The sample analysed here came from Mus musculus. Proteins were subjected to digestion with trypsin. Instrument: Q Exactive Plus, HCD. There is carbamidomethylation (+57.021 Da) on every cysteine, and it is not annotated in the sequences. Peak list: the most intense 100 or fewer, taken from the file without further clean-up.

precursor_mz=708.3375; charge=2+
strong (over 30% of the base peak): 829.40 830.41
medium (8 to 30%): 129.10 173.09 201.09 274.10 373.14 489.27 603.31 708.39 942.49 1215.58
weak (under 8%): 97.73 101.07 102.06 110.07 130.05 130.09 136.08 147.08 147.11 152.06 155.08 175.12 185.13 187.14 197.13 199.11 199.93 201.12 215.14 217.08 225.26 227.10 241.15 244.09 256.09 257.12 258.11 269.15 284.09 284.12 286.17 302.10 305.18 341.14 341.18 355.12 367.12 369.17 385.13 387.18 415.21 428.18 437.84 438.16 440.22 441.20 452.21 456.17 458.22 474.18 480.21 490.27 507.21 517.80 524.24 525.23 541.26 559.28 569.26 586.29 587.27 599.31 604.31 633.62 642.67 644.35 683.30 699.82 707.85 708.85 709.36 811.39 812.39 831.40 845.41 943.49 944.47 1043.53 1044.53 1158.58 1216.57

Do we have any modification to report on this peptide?
No.

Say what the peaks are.
imm(E) 102.06
y1-H2O 129.10
y1-NH3 130.09
y1 147.11
a2 173.09
internal TL-CO 187.14
internal TL-H2O 197.13
internal PE-CO 199.11
b2 201.09
internal TL 215.14
internal DT 217.08
internal PE 227.10
internal EN 244.09
internal GDT-H2O 256.09
b3 258.11
internal GDT 274.10
internal EGD-H2O 284.09
internal EGD 302.10
y3 305.18
internal PEN 341.14
b4-H2O 355.12
b4 373.14
internal GDTL 387.18
y8++ 415.21
internal ENPS 428.18
b5-H2O 456.17
b5 474.18
y5 489.27
y5 M+1 490.27
internal PENPS 525.23
a6 559.28
b6-H2O 569.26
y6-NH3 586.29
b6 587.27
y6 603.31
y6 M+1 604.31
precursor-NH3++ 699.82
y8-H2O 811.39
y8-H2O M+1 812.39
y8 829.40
y8 M+1 830.41
y8 M+2 831.40
y9 942.49
y9 M+1 943.49
y10 1043.53
y10 M+1 1044.53
y12 1215.58
y12 M+1 1216.57

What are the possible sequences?
AEGDTLPENPSGTK, 99%

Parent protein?
Alsin (Als2, Q920R0), residues 638 to 651.

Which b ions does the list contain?
b2, b3, b4, b5 and b6.

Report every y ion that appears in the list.
y1, y3, y5, y6, y8, y9, y10 and y12.